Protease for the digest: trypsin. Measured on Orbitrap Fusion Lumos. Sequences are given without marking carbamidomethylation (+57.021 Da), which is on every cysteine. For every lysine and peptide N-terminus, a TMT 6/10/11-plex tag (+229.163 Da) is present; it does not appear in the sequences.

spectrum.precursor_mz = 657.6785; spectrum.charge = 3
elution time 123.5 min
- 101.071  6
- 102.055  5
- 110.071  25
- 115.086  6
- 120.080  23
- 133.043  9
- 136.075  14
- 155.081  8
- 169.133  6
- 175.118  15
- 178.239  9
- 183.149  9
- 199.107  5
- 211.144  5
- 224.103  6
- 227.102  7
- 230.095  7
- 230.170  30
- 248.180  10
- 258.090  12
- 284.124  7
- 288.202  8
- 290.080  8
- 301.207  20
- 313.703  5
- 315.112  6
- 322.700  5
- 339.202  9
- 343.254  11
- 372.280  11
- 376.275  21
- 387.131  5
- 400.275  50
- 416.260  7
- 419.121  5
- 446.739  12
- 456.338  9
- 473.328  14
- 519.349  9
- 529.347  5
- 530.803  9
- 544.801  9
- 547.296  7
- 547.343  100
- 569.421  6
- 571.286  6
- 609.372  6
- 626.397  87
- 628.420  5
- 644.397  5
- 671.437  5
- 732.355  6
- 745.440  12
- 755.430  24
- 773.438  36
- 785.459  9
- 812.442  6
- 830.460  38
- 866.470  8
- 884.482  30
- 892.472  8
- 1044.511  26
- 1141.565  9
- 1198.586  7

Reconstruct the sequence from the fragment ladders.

The precursor sits at m/z 657.6785 with charge 3+, so the neutral mass is 1970.014 Da.

y-ion ladder, read starting at the C-terminus, from H2O plus a proton (19.018):
y1 175.118: +156.100 = R
y2 288.202: +113.084 = L/I
y3 416.260: +128.058 = Q
y4 529.347: +113.087 = L/I
y5 626.397: +97.050 = P
y7 884.482: +258.085 = a gap consistent with E + E
y8 1044.511: +160.029 = C(+57.02)
y9 1141.565: +97.054 = P
y10 1198.586: +57.021 = G
From the end of the y ladder to the whole peptide (MH+): 772.43 = a gap that this step does not resolve

b ladder as read from the N-terminus, with a proton (1.007) as the base:
b1 301.207: +300.200 = A with the terminal +229.16
b2 400.275: +99.068 = V
b3 547.343: +147.068 = F
b4 644.397: +97.054 = P
b5 773.438: +129.041 = E
b6 830.460: +57.022 = G

That gives AVFPEGPC[258.085]PLQLR; these steps do not settle the rest. Any L could be I.

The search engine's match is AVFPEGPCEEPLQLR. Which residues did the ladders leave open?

The gap of 258.085 is EE, calculated 258.085.
Calculated mass 1970.013 Da; observed 1970.014 Da.

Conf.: 0.99
Identified fragments:
b3: 547.343
y5: 626.397
b2: 400.275
b6: 830.460
b5: 773.438
intact tag: 230.170
y7: 884.482
y8: 1044.511
imm. F: 120.080
b1: 301.207
y1: 175.118
a5: 745.440
PC internal: 258.090
a2: 372.280
imm. C(cam): 133.043
PL-CO internal: 183.149
y9: 1141.565
PLQ internal: 339.202
a3: 519.349
y2: 288.202
CE internal: 290.080
GP internal: 155.081
y7-H2O: 866.470
y3: 416.260
PC-CO internal: 230.095
y10: 1198.586
PE internal: 227.102
PEG internal: 284.124
b6-H2O: 812.442
y9(2+): 571.286
imm. Q: 101.071
y5-NH3: 609.372
GPC internal: 315.112
PCE internal: 387.131
y4: 529.347
PE-CO internal: 199.107
PL internal: 211.144
CEE internal: 419.121
y5(2+): 313.703
imm. E: 102.055
b4: 644.397